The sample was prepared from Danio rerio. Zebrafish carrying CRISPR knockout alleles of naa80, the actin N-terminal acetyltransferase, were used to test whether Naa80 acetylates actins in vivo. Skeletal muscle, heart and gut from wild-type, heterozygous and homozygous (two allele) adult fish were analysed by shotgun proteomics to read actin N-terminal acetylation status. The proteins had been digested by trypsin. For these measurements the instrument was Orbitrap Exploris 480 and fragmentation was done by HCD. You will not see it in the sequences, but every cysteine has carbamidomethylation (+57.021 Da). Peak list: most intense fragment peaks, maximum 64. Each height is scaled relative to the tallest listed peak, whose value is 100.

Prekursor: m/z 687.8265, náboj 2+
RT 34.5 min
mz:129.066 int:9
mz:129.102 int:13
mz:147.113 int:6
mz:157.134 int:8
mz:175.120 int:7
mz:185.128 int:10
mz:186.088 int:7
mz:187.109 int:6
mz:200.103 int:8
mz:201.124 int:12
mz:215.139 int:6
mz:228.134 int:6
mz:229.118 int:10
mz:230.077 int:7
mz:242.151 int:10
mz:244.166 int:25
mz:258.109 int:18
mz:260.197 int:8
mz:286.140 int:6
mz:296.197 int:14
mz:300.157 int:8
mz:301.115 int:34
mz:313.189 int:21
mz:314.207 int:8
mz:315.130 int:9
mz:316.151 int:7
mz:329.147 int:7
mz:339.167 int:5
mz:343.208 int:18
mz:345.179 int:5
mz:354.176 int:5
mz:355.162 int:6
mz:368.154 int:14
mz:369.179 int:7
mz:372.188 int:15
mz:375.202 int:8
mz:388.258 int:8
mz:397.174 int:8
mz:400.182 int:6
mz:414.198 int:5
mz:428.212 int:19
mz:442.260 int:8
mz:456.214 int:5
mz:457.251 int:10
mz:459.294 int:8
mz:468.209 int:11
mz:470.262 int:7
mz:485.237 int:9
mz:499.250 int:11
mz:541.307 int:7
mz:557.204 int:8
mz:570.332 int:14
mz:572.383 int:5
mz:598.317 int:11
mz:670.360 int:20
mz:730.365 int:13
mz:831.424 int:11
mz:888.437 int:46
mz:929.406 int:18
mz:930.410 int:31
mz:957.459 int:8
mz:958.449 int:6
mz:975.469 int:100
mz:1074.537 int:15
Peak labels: 175.12 y1, 343.21 y3, 457.25 y4, 570.33 y5, 730.37 y6, 831.42 y7, 888.44 y8, 975.47 y9, 1074.54 y10, 129.07 b2, 186.09 b3, 301.12 b4, 400.18 b5, 957.46 y9-18, 958.45 y9-17, 372.19 a5, 230.08 internal GGD, 329.15 internal GGDV, 345.18 internal VSGT
Top candidate: AGGDVSGTCLNPAR (0.99)
Calculated mass: 1373.6358 Da
Matched intensity: 42%
Bond coverage: 11 of 13
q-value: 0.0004
Protein: Aquaporin-8a.2 (aqp8a.2, A1L2B1)
Measured neutral mass: 1373.638 Da
Order taken from the database: A1-G2, P12-A13